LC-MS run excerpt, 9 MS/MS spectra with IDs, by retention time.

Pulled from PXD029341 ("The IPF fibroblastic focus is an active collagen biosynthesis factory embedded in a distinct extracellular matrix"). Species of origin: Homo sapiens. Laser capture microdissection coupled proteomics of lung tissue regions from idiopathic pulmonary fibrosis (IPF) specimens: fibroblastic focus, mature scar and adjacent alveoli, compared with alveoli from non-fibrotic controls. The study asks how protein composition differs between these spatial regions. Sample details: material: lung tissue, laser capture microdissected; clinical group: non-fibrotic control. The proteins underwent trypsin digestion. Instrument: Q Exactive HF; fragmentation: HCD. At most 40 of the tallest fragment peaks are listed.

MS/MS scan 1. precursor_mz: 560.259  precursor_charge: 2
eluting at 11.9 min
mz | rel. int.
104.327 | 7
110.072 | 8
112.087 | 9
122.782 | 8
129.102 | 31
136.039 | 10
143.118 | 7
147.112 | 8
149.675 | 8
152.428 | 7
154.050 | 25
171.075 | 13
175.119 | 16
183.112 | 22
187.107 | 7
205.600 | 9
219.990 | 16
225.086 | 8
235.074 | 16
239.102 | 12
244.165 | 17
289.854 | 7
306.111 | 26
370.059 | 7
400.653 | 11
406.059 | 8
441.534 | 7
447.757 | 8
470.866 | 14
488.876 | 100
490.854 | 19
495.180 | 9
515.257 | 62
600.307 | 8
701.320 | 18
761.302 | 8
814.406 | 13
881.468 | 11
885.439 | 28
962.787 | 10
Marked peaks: y1 +R 175.12, y4 +PEN 515.26, y6 +AD 701.32, y7 +L 814.41, y8 +A 885.44, b2 +SM[Oxidation] 235.07, b3 +A 306.11, b2-CH4SO 171.08, imm R-NH3 112.09
Suggested sequence: SM[Oxidation]ALADPENR
Assignment confidence: 99%
Calculated monoisotopic mass: 1118.5026 Da
Bonds covered: 5 of 9
From protein: Beta-1-syntrophin (SNTB1, Q13884)

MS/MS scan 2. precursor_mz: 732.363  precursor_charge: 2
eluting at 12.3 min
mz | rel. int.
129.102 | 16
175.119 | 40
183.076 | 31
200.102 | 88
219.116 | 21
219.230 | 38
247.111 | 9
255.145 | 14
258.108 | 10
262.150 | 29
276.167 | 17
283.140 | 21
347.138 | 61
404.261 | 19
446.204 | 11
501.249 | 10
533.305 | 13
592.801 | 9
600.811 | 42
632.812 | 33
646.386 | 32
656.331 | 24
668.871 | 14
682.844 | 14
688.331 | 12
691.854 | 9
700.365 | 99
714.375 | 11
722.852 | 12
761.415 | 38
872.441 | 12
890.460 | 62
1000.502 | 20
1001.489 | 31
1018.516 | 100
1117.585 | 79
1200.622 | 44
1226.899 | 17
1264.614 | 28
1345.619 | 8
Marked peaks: y1 +R 175.12, y2 +T 276.17, y3 +K 404.26, y4 +E 533.31, y5 +L 646.39, y6 +D 761.42, y7 +E 890.46, y8 +Q 1018.52, y9 +V 1117.59, y10 +M[Oxidation] 1264.61, y10++ 632.81, b2 +AQ 200.10, b3 +M[Oxidation] 347.14, b4 +V 446.20, y7-H2O 872.44, y8-H2O 1000.50, y8-NH3 1001.49, y8-NH3++ 501.25, y10-CH4SO 1200.62, y10-CH4SO++ 600.81, y11-NH3++ 688.33, b2-NH3 183.08, b3-CH4SO 283.14, p-CH4SO++ 700.37, M[Oxidation]V-CO internal 219.12, M[Oxidation]V internal 247.11, QE internal 258.11
Suggested sequence: AQM[Oxidation]VQEDLEKTR
Assignment confidence: 99%
Calculated monoisotopic mass: 1462.7086 Da
Bonds covered: 10 of 11
From protein: Moesin (MSN, P26038)

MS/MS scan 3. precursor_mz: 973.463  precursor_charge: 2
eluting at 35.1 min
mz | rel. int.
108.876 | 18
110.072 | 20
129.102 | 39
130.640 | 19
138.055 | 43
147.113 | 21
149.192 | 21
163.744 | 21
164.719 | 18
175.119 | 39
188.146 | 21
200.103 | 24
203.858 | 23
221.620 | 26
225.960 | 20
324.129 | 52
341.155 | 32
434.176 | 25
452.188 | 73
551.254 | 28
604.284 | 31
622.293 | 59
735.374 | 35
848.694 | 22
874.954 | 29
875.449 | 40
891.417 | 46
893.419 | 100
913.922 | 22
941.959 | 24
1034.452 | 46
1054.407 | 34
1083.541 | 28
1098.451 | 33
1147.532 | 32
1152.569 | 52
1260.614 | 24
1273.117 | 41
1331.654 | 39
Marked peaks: y1 +R 175.12, y9 1098.45, b3 +EGH 324.13, b4 +Q 452.19, b5 +V 551.25, b6 +A 622.29, b7 +L 735.37, y9-CH4SO 1034.45, y10-CH4SO 1147.53, y11-CH4SO 1260.61, y12-CH4SO 1331.65, b4-H2O 434.18, b6-H2O 604.28, imm H 110.07
Suggested sequence: EGHQVALLSGEM[Oxidation]M[Oxidation]VEQR
Assignment confidence: 90%
Calculated monoisotopic mass: 1944.9033 Da
Bonds covered: 7 of 16

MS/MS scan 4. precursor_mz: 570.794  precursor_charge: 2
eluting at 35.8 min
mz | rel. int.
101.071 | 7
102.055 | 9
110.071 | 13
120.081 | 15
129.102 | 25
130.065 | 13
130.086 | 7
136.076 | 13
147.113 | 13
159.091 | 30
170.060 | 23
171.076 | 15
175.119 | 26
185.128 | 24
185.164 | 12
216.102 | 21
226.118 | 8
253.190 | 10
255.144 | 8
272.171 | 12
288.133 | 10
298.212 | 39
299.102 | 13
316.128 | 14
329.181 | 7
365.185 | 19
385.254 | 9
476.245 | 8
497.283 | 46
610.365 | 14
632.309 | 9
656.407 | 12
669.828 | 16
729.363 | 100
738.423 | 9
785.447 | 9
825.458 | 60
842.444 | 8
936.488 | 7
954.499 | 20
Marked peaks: y1 +R 175.12, y2 +P 272.17, y4 +PQ 497.28, y5 +L 610.37, y6 +Q 738.42, y7 +S 825.46, y8 +E 954.50, b2 +WE 316.13, y2-NH3 255.14, y8-H2O 936.49, a2 288.13, SQL internal 329.18, imm Q 101.07, imm E 102.06, imm W 159.09
Suggested sequence: WESQLPQPR
Assignment confidence: 99%
Calculated monoisotopic mass: 1139.5724 Da
Bonds covered: 7 of 8
From protein: Thyroglobulin (TG, P01266)

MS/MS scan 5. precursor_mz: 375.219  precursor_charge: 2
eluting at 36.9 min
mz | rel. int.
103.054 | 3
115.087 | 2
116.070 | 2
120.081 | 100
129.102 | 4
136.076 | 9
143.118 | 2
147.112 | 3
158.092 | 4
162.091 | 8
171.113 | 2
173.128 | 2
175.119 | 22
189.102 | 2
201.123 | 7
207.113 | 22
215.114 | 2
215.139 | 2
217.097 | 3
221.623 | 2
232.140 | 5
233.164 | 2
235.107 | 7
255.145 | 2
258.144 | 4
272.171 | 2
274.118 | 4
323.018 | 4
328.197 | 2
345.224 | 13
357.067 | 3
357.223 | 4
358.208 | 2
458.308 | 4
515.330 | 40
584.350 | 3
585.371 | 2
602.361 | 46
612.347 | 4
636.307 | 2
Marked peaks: y1 +R 175.12, y2 +G 232.14, y3 +L 345.22, y4 +L 458.31, y5 +G 515.33, y6 +S 602.36, b2 +FS 235.11, y1-NH3 158.09, y2-NH3 215.11, y3-NH3 328.20, y6-H2O 584.35, b2-H2O 217.10, b3-H2O 274.12, a2 207.11, GL-CO internal 143.12, GL internal 171.11, SGL internal 258.14, imm F 120.08
Suggested sequence: FSGLLGR
Assignment confidence: 99%
Calculated monoisotopic mass: 748.4232 Da
Bonds covered: 6 of 6
From protein: Pro-interleukin-16 (IL16, Q14005)

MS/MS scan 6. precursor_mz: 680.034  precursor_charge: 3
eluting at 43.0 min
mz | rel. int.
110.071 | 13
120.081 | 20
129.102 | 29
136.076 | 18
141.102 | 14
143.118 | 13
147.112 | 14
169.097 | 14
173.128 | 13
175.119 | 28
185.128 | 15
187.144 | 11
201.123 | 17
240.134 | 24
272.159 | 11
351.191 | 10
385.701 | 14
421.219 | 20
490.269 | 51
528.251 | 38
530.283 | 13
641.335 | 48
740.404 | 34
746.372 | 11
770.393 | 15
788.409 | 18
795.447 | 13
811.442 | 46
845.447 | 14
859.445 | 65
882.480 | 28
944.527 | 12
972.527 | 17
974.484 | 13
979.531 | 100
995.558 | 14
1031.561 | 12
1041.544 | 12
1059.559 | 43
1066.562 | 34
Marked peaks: y1 +R 175.12, y4 +SHE 528.25, y5 +I 641.34, y6 +V 740.40, y7 +A 811.44, y8 +A 882.48, y9 +P 979.53, y9++ 490.27, y10 +S 1066.56, b7++ 351.19, b8 +S 788.41, b9 +A 859.45, b10 +L 972.53, b11 +S 1059.56, b11++ 530.28, b8-H2O 770.39, b8-H2O++ 385.70, b9-CH4SO 795.45, b9-H2O++ 421.22, b11-CH4SO 995.56, b11-H2O 1041.54, a10 944.53, a11 1031.56, PA-CO internal 141.10, PA internal 169.10, LS-CO internal 173.13, AL internal 185.13, LS internal 201.12, PAA internal 240.13, SAL internal 272.16, imm H 110.07
Suggested sequence: RAVLM[Oxidation]GGSALSPAAVISHER
Assignment confidence: 99%
Calculated monoisotopic mass: 2037.0789 Da
Bonds covered: 11 of 19
From protein: Thyroglobulin (TG, P01266)

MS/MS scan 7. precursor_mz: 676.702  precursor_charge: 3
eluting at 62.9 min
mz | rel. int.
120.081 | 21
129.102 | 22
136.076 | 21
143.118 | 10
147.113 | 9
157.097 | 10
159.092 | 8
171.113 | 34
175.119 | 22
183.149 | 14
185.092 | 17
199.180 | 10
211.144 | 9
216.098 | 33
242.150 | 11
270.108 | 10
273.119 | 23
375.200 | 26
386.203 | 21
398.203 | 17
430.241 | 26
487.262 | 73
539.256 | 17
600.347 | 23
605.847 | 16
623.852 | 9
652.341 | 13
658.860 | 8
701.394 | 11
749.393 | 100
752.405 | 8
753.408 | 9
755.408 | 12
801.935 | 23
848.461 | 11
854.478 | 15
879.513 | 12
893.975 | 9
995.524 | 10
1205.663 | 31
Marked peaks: y1 +R 175.12, y4 +SNY 539.26, y5 +L 652.34, y6 +P 749.39, y6++ 375.20, y7 +V 848.46, y8 +F 995.52, y10 +PI 1205.66, y13++ +GDK 753.41, y14++ +P 801.94, y16++ +PS 893.98, b2 +LG 171.11, b3 +A 242.15, a2 143.12, PS-CO internal 157.10, PI-CO internal 183.15, PS internal 185.09, PI internal 211.14, PGD internal 270.11, PGDK internal 398.20, imm F 120.08, imm Y 136.08
Suggested sequence: LGAPSPGDKPIFVPLSNYR
Assignment confidence: 99%
Calculated monoisotopic mass: 2027.0840 Da
Bonds covered: 11 of 18
From protein: Napsin-A (NAPSA, O96009)

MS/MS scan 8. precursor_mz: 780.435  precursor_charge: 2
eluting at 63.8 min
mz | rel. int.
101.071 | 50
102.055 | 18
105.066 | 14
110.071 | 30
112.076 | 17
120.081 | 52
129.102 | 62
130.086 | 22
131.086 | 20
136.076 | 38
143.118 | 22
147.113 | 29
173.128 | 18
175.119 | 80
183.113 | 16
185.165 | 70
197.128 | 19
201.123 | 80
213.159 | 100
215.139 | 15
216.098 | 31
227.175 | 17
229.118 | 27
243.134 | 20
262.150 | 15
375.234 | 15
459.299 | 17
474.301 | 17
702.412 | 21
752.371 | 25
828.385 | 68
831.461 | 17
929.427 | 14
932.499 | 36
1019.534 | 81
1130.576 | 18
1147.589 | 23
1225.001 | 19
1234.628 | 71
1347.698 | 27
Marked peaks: y1 +R 175.12, y2 +S 262.15, y3 +L 375.23, y4 +V 474.30, y6 +DI 702.41, y7 +E 831.46, y8 +T 932.50, y9 +S 1019.53, y10 +Q 1147.59, y11 +S 1234.63, y12 +I 1347.70, b2 +VL 213.16, y10-NH3 1130.58, a2 185.17, IS-CO internal 173.13, IS-H2O internal 183.11, IS internal 201.12, SQ internal 216.10, LI internal 227.18, DI internal 229.12, imm Q 101.07, imm E 102.06
Suggested sequence: VLISQSTEDIVLSR
Assignment confidence: 99%
Calculated monoisotopic mass: 1558.8566 Da
Bonds covered: 11 of 13
From protein: Huntingtin (HTT, P42858)

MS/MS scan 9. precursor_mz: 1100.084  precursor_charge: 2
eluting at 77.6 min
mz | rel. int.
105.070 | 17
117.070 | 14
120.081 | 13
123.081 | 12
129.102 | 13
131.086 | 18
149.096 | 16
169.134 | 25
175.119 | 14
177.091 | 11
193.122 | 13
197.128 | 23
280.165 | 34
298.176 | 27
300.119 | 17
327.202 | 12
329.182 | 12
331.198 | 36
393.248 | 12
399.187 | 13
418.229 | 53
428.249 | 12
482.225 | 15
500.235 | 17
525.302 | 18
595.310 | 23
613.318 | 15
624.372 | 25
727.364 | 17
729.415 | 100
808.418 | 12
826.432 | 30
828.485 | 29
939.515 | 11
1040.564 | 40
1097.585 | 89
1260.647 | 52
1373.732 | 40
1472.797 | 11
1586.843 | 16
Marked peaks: y3 +PSK 331.20, y4 +S 418.23, y7 +PTI 729.42, y8 +V 828.49, y10 +PD 1040.56, y11 +G 1097.59, y12 +Y 1260.65, y13 +L 1373.73, y14 +V 1472.80, y15 +N 1586.84, b3 +SDP 300.12, b4 +V 399.19, b5 +T 500.24, b6 +L 613.32, b7 +N 727.36, b8 +V 826.43, b9 +L 939.52, y1-H2O 129.10, b5-H2O 482.23, b6-H2O 595.31, b8-H2O 808.42, PV-CO internal 169.13, PV internal 197.13, PVT-H2O internal 280.17, PVT internal 298.18, LNV internal 327.20, TLN internal 329.18, VTLN internal 428.25, PVTLN internal 525.30, PVTLNV internal 624.37
Suggested sequence: SDPVTLNVLYGPDVPTISPSK
Assignment confidence: 99%
Calculated monoisotopic mass: 2198.1471 Da
Bonds covered: 13 of 20
From protein: Cell adhesion molecule CEACAM6 (CEACAM6, P40199)